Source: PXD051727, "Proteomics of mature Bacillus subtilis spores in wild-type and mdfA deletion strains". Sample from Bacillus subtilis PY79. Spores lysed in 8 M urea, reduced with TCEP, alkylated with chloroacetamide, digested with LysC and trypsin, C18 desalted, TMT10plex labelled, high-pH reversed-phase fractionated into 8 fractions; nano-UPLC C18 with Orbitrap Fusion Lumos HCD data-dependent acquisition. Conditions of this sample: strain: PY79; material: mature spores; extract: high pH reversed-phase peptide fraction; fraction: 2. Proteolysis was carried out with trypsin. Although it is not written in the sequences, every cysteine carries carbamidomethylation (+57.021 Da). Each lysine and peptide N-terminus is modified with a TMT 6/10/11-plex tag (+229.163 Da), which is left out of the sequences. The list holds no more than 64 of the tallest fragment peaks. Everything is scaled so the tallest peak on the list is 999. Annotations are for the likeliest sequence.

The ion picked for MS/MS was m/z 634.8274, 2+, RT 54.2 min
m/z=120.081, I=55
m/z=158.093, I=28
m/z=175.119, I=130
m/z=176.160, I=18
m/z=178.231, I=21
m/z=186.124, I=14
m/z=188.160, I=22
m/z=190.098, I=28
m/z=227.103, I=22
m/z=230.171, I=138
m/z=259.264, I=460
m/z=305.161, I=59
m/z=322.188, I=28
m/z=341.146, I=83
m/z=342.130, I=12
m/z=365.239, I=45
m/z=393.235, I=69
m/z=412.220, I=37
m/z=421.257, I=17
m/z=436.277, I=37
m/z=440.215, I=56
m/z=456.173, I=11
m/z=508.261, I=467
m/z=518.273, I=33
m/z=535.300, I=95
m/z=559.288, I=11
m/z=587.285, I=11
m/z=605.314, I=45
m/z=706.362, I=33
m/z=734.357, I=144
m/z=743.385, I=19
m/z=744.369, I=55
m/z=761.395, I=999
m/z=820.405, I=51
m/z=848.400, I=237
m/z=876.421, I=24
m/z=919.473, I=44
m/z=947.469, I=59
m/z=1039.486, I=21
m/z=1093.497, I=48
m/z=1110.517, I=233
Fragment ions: y1 +R 175.119, y2 +F 322.188, y3 +V 421.257, y4 +N 535.300, y6 +PE 761.395, y7 +D 876.421, b1 +Y 393.235, b2 +D 508.261, b3 +P 605.314, b4 +E 734.357, b5 +N 848.400, b6 +V 947.469, y1-NH3 158.093, y2-NH3 305.161, y4-NH3 518.273, y6-H2O 743.385, y6-NH3 744.369, a1 365.239, a4 706.362, a5 820.405, a6 919.473, PE internal 227.103, PEN internal 341.146, DPE internal 342.130, PENV internal 440.215, DPEN internal 456.173, PENVF internal 587.285, Imm-F 120.081, tag ion 230.171
Possible identities:
#1 YDPENVFR (confident, 99%)
Modifications: only the fixed ones | Molecular formula: C55[13C]4H86N13[15N]O17 | Monoisotopic mass: 1267.6400 Da | Error: +0.2 ppm | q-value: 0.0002 | Neutral mass: 1267.640 Da